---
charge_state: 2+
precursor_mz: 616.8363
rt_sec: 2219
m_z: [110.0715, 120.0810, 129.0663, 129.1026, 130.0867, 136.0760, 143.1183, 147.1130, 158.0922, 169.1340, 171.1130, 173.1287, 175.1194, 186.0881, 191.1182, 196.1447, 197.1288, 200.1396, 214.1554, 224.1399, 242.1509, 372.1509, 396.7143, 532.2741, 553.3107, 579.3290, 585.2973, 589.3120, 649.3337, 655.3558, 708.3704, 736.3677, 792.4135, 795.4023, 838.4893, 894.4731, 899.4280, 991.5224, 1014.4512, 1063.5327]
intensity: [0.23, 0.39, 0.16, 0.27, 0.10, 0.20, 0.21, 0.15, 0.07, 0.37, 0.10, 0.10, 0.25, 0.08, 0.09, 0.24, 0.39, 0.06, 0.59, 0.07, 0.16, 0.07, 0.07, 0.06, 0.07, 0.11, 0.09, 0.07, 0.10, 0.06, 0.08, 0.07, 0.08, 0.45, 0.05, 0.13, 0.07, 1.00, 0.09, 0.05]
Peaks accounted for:
- 175.12: y1+
- 579.33: y5+
- 708.37: y6+
- 795.40: y7+
- 894.47: y8+
- 991.52: y9+
- 242.15: b2+
- 158.09: y1-NH3+
- 224.14: b2-H2O+
- 214.16: a2+
- 143.12: int(LG-CO)
- 169.13: int(PV-CO)
- 171.11: int(LG)
- 197.13: int(PV)
- 136.08: Y immonium
Suggested sequence: QIPVSEAYLGR [high, 99%]
Modifications: none
Chemical formula: C55H89N15O17
Monoisotopic mass: 1231.6561 Da
Precursor mass error: +1.6 ppm
Matched intensity: 59%
Bonds covered: 6 of 10
Measured neutral mass: 1231.658 Da

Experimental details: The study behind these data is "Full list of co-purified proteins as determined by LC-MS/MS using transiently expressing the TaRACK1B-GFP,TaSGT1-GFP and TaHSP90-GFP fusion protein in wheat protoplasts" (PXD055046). Source organism: Triticum aestivum. Protoplasts harvested 16 h after transfection, lysed, immunoprecipitated on beads, glycine elution; SDS lysis, overnight trypsin digestion, C18 desalting; nanoLC (Easy nLC) Q Exactive LC-MS/MS, data-dependent acquisition. Conditions of this sample: material: protoplasts; genotype: transient expression of TaSGT1-GFP; treatment: bait TaSGT1-GFP; time: 16 h after transfection; extract: immunoprecipitation eluate. Protease for the digest: trypsin. The experiment used HCD for fragmentation.